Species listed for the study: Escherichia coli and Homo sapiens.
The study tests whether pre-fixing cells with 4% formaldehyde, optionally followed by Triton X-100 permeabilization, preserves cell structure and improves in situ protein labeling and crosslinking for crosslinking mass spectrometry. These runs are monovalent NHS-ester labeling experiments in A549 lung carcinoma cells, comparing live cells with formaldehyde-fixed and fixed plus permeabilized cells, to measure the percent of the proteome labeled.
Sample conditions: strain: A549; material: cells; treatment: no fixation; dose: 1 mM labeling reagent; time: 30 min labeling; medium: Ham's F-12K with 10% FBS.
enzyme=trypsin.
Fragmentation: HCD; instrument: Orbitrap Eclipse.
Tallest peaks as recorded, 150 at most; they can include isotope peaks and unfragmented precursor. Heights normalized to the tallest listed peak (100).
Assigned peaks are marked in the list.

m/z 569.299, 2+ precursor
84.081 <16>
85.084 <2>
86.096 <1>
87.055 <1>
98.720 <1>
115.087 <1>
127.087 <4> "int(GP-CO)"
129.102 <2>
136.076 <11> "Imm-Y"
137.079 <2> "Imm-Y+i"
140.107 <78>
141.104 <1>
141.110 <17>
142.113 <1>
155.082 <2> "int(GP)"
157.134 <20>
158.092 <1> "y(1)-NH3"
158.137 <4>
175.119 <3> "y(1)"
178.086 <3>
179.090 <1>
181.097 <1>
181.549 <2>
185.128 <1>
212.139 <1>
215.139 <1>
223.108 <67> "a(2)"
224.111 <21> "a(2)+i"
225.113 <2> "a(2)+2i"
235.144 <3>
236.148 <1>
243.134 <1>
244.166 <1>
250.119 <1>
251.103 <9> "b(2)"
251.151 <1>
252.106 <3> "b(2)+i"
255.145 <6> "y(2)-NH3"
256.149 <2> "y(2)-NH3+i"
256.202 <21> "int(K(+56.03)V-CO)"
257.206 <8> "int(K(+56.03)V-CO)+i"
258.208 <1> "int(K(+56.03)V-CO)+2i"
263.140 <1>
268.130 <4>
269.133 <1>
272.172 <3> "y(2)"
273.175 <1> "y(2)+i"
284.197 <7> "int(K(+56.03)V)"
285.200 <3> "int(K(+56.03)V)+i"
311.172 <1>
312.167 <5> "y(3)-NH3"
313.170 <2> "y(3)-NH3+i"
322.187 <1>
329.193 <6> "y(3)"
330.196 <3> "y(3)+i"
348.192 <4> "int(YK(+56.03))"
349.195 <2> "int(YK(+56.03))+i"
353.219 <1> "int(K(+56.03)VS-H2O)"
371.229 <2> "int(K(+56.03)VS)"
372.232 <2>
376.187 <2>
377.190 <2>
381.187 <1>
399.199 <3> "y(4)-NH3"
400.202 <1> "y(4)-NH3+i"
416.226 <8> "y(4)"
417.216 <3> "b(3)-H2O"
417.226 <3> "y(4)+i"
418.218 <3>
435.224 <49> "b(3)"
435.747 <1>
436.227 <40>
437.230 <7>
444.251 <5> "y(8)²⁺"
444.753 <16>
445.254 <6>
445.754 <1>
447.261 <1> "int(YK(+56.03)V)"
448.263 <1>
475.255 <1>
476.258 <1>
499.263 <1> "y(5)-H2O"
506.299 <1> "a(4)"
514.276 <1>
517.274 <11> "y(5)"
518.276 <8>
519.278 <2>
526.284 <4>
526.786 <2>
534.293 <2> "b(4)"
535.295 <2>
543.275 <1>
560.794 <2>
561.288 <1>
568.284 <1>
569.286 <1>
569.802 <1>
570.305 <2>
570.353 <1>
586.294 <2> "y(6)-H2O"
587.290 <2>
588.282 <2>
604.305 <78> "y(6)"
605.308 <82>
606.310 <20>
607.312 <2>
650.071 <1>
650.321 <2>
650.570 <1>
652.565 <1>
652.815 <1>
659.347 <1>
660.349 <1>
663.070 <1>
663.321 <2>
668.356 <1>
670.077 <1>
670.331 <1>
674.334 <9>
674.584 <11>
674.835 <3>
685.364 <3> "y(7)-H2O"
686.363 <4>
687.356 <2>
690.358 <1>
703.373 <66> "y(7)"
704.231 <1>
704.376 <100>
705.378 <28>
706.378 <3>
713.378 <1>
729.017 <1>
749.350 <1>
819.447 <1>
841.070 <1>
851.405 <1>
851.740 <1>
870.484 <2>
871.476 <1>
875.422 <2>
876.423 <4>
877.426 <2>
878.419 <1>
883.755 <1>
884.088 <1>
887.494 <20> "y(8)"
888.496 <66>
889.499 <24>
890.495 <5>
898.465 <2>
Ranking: {"SYK(+56.03)VSTSGPR": "90%"}
Mods: propionylation on K3 | Share of listed intensity explained: 40% | Bonds covered: 8 of 9 | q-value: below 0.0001 | Source protein: Keratin, type II cytoskeletal 8 (KRT8, P05787) | Protein positions: 9-18 | Precursor neutral mass: 1136.583 Da | Order taken from the database: S1-Y2